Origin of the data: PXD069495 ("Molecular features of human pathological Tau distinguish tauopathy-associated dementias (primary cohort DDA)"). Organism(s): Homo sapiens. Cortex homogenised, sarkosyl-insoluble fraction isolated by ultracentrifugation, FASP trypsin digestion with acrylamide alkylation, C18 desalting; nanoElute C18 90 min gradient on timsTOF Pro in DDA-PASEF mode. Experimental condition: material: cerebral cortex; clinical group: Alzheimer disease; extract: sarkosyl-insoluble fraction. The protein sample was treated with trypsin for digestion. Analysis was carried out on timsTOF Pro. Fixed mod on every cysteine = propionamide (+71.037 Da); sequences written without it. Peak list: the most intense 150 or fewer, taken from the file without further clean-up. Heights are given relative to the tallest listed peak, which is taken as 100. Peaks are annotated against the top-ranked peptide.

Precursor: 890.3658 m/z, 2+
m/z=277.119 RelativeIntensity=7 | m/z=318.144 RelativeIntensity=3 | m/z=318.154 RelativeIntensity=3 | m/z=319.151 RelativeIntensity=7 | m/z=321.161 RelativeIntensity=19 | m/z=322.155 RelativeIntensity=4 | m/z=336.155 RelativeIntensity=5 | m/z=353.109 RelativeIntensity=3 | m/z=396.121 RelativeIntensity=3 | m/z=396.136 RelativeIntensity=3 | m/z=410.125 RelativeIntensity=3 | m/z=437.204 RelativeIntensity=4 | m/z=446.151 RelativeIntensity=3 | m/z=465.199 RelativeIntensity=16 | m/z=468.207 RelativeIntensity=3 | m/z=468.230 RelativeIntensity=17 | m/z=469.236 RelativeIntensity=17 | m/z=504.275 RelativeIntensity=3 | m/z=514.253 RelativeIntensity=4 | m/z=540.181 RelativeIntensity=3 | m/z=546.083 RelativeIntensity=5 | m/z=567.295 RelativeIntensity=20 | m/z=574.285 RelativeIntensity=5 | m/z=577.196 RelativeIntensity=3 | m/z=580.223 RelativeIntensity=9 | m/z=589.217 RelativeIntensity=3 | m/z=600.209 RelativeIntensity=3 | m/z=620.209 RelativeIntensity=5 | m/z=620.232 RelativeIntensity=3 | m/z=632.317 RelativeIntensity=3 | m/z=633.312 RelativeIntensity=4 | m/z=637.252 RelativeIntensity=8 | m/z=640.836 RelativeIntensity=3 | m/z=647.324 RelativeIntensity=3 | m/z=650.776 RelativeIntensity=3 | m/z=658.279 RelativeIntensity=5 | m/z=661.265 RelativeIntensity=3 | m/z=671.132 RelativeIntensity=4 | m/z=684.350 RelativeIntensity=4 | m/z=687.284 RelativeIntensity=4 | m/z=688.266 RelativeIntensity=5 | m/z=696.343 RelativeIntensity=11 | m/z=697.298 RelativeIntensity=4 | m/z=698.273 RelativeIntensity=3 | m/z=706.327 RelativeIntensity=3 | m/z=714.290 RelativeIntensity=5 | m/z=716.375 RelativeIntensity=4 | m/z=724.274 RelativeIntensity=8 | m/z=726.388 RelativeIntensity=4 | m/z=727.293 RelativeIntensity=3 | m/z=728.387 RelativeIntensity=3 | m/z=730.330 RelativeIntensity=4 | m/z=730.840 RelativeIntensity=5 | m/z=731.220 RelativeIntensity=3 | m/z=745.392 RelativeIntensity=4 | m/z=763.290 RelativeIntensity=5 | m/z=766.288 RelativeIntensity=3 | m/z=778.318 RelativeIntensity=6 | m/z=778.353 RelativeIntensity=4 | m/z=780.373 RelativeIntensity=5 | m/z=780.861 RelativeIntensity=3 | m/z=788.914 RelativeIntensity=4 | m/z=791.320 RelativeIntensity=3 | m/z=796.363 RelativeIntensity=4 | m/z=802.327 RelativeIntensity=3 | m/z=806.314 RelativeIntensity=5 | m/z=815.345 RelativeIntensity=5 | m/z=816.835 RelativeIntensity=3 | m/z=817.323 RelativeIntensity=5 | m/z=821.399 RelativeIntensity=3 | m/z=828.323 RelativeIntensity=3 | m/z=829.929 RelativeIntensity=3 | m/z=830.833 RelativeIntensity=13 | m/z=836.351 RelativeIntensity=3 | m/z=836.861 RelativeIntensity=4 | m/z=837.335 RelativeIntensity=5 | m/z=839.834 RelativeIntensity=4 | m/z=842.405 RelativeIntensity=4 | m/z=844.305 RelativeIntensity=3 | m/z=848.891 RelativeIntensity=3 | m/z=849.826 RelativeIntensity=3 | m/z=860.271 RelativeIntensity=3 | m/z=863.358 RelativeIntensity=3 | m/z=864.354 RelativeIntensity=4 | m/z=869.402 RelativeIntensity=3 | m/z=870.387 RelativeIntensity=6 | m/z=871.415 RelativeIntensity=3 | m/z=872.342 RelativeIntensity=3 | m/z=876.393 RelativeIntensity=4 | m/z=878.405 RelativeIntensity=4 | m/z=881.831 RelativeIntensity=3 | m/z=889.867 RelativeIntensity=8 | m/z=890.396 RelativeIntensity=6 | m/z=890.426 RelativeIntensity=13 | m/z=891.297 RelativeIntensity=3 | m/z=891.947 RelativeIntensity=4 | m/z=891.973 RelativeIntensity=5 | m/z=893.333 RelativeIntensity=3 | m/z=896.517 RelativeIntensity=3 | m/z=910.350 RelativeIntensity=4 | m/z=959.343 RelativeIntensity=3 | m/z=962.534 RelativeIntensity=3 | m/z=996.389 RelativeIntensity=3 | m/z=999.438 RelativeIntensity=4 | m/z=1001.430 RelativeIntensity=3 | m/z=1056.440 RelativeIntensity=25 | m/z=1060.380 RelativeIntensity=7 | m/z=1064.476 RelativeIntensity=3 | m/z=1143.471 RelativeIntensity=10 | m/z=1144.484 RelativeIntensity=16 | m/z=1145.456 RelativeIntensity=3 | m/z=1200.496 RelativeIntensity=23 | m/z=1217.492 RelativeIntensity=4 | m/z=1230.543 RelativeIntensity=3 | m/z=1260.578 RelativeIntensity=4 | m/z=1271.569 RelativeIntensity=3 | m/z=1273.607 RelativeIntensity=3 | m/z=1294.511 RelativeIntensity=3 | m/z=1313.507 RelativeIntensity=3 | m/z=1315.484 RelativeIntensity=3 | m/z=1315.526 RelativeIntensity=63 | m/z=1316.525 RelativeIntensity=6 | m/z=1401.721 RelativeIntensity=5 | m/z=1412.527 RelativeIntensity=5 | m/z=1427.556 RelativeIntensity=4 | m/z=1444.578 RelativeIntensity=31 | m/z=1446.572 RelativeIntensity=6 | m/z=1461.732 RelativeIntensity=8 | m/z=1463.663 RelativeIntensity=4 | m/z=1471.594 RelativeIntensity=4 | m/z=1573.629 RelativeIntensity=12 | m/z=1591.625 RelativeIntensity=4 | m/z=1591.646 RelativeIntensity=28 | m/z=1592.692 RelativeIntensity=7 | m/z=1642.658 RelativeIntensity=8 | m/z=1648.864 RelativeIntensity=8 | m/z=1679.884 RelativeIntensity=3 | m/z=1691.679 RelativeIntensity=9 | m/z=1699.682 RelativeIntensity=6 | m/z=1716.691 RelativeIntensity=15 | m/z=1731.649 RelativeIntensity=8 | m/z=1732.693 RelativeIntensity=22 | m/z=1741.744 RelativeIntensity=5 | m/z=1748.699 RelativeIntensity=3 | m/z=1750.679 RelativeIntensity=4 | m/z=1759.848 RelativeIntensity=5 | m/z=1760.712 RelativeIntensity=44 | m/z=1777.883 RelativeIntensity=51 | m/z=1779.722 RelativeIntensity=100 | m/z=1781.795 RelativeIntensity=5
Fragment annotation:
321.161: y(2)
468.230: y(3)
567.295: y(4)
696.343: y(5)
870.387: y(6)
999.438: y(7)
1056.440: y(8)
1143.471: y(9)
1200.496: y(10)
1315.526: y(11)
658.279: y(11)++
1444.578: y(12)
1591.646: y(13)
839.834: y(14)++
336.155: b(3)
465.199: b(4)
580.223: b(5)
637.252: b(6)
724.274: b(7)
910.350: b(9)
1427.556: y(12)-NH3
714.290: y(12)-NH3++
1573.629: y(13)-H2O
830.833: y(14)-H2O++
318.144: b(3)-H2O
763.290: b(8)-H2O
1294.511: b(12)-H2O
437.204: a(4)
1779.722: precursor
1316.525: y(11) isotope
Sequence: TSFEDGSGECEVFCK
Certainty: 99%
Mods: only the fixed ones
Formula: C74H110N18O29S2
Mass error: +2.4 ppm
Bonds covered: 13 of 14
Source protein: Heat shock 70 kDa protein 4L (HSPA4L, O95757)
Residues: 408-422
Species: Homo sapiens
Order not fixed by the main ion series: C14-K15